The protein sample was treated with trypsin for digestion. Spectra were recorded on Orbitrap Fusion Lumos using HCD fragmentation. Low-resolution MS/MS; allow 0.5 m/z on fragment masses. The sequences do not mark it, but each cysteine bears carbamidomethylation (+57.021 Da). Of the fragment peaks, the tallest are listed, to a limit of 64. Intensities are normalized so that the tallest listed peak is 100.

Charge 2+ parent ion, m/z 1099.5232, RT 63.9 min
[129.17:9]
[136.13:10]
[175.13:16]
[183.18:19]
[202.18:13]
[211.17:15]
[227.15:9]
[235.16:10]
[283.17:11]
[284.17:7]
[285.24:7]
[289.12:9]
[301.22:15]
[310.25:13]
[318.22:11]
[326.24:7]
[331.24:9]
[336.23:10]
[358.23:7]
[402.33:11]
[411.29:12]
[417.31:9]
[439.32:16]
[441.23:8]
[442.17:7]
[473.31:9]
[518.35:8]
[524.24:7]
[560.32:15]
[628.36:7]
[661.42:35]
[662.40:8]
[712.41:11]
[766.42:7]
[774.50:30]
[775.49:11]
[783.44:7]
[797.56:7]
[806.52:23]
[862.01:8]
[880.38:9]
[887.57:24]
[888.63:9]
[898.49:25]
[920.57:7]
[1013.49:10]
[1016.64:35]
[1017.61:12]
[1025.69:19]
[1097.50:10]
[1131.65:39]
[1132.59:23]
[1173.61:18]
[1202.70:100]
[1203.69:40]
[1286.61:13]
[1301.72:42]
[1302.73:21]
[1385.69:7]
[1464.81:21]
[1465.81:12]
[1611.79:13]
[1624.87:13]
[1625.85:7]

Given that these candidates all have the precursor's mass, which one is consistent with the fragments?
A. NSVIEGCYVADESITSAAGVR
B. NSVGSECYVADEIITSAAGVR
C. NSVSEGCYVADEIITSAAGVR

B, sequence NSVGSECYVADEIITSAAGVR.

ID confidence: 0.99
Peak assignments: 136.13: immonium Y | 175.13: y1 | 202.18: b2 | 283.17: b3-H2O | 301.22: b3 | 331.24: y3 | 358.23: b4 | 402.33: y4 | 417.31: a5 | 473.31: y5 | 560.32: y6 | 661.42: y7 | 662.40: y7 iso1 | 774.50: y8 | 775.49: y8 iso1 | 880.38: b8-NH3 | 887.57: y9 | 888.63: y9 iso1 | 1016.64: y10 | 1017.61: y10 iso1 | 1131.65: y11 | 1132.59: y11 iso1 | 1202.70: y12 | 1203.69: y12 iso1 | 1301.72: y13 | 1302.73: y13 iso1 | 1464.81: y14 | 1465.81: y14 iso1 | 1624.87: y15 | 1625.85: y15 iso1